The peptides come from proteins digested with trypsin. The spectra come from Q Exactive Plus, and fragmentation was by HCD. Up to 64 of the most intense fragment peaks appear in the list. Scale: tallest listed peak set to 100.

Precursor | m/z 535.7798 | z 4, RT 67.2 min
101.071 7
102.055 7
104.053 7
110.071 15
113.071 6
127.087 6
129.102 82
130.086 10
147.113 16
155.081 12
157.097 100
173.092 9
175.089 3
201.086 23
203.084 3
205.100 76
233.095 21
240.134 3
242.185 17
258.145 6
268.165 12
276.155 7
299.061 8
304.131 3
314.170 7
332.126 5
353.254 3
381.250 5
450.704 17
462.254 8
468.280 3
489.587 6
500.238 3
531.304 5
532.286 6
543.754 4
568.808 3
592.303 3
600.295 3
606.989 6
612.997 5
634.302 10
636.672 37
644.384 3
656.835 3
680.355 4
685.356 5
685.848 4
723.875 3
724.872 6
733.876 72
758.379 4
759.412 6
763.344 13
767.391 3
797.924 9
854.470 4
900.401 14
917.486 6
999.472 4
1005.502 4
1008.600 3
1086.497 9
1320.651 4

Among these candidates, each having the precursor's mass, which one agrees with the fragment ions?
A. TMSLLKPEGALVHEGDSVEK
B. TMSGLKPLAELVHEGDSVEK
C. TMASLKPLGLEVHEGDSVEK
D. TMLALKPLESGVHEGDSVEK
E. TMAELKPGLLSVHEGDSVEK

Pick E, TMAELKPGLLSVHEGDSVEK. Compare the matched b and y ions: 13 for A, 13 for B, 14 for C, 12 for D and 24 for E.

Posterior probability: 0.99
Identified fragments: immonium E = 102.055, immonium M = 104.053, immonium H = 110.071, y1-H2O = 129.102, y1-NH3 = 130.086, y1 = 147.113, int AE-CO = 173.092, int MA-CO = 175.089, int AE = 201.086, int MA = 203.084, a2 = 205.100, b2 = 233.095, int LK = 242.185, y2-H2O = 258.145, int PGL = 268.165, y2 = 276.155, b3 = 304.131, int AEL = 314.170, int MAE = 332.126, int PGLL = 381.250, y8^2+ = 450.704, y4 = 462.254, int ELKP = 468.280, y14^3+ = 489.587, y9^2+ = 500.238, y15^3+ = 532.286, y10^2+ = 543.754, y11^2+ = 600.295, y17^3+ = 612.997, y6 = 634.302, y18^3+ = 636.672, y12^2+ = 656.835, y19^3+ = 680.355, y13^2+ = 685.356, y14-H2O^2+ = 724.872, y14^2+ = 733.876, y7 = 763.344, y15^2+ = 797.924, y16^2+ = 854.470, y8 = 900.401, y9 = 999.472, y10 = 1086.497
Likely interfering peptide: GPSADIWIGR, 2+, precursor 536.28. Ions: b2 = 155.081, y4 = 531.304, y5 = 644.384, y6 = 759.412, y8 = 917.486